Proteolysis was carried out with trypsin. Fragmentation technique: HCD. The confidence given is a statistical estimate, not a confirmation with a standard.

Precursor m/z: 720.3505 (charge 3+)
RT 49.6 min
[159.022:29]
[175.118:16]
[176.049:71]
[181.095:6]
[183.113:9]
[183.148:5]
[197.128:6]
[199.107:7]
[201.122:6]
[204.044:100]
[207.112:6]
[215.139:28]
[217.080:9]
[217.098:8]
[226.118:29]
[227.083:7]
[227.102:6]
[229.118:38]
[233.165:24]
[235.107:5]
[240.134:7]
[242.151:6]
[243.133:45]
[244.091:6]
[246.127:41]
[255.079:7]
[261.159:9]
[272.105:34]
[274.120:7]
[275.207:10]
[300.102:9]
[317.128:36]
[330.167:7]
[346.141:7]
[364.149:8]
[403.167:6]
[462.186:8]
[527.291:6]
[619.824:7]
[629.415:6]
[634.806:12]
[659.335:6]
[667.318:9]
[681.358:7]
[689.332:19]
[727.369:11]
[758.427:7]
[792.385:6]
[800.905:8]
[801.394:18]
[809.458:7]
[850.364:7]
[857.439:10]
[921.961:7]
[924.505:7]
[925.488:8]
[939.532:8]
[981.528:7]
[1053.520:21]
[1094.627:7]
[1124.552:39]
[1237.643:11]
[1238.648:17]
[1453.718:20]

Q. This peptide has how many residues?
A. 17 residues in total.

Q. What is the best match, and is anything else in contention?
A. (+43.01)-C(+57.02)LELFSELAEDKENYKK (0.99)

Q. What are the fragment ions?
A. 275.207 is y2; 681.358 is y5; 809.458 is y6; 1053.520 is y8; 1124.552 is y9; 1237.643 is y10; 1453.718 is y12; 727.369 is y12++; 800.905 is y13++; 857.439 is y14++; 921.961 is y15++; 204.044 is b1; 317.128 is b2; 792.385 is y13-NH3++; 176.049 is a1; 330.167 is internal SEL; 346.141 is internal FSE-H2O; 364.149 is internal FSE

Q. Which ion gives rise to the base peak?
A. The signal at m/z 204.044 is annotated b1: the first residue (C), charge 1+.

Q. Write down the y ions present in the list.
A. y2, y5, y6, y8, y9, y10, y12, y13, y14 and y15.